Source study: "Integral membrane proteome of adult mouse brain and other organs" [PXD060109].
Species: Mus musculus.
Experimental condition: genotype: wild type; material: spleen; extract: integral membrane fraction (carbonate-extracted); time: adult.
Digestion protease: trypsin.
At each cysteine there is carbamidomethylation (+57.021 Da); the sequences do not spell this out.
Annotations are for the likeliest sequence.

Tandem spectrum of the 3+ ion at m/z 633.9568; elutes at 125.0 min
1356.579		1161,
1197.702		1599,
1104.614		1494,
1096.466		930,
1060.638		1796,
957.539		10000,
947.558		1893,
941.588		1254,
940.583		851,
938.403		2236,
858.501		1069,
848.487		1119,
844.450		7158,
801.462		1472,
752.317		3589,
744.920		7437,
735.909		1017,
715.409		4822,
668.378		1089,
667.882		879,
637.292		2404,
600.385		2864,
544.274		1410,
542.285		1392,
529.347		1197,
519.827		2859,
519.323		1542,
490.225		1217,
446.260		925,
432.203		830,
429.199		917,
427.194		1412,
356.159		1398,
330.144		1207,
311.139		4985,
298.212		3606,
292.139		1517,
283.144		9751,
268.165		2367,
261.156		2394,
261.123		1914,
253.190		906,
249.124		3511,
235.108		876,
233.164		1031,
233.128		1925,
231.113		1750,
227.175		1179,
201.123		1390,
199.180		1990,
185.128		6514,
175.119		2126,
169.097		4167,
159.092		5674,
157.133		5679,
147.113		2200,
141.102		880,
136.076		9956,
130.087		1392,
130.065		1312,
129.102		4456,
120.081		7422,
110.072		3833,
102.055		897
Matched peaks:
147.113 → y1
261.156 → y2
490.225 → y4
637.292 → y5
752.317 → y6
938.403 → y7
1096.466 → y9
1356.579 → y11
544.274 → b5
129.102 → y1-H2O
130.087 → y1-NH3
356.159 → b3-H2O
427.194 → b4-H2O
102.055 → a1
249.124 → a2
268.165 → internal PAV
120.081 → imm. F
136.076 → imm. Y
159.092 → imm. W
Top candidate: EFPAVPYSAWDFNDNK
Match probability: 0.99
Close rivals: none found
Calculated mass: 1898.8475 Da
Precursor error: +0.5 ppm
Cleavages seen: 8 of 15
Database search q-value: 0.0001
Looks chimeric with: YFLEDALQLR [z=2] - y1 175.119, b2 311.139, y4 529.347, y5 600.385, y6 715.409, y7 844.450, y8 957.539